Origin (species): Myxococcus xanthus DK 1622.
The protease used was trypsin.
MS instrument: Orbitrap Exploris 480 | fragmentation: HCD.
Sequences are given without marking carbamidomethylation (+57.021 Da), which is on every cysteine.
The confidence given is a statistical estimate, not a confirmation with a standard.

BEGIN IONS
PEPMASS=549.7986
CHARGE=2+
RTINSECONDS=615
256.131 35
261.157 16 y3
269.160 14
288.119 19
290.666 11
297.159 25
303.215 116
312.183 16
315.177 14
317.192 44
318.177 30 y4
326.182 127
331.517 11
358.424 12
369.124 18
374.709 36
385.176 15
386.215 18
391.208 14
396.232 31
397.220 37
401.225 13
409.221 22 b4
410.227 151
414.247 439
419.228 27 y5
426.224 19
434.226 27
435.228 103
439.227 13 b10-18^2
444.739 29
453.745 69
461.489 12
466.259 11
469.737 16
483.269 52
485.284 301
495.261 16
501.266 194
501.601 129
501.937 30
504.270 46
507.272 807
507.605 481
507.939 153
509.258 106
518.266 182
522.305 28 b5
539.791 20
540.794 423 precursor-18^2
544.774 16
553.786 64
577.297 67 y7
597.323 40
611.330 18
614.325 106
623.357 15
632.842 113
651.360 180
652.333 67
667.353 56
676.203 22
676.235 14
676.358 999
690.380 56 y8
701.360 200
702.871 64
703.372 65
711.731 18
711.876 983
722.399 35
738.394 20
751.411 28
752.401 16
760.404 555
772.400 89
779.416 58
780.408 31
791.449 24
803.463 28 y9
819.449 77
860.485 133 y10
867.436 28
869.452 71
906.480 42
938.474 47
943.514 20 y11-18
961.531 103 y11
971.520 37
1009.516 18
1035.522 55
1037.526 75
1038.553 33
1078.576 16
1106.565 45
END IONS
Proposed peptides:
#1 HTGIIGTTGGGK, 0.90
Mods: none
Formula: C46H79N15O16
Cleavages seen: 8 of 11
Protein match: Helicase HerA central domain-containing protein (MXAN_4539, Q1D3R6)
Organism: Myxococcus xanthus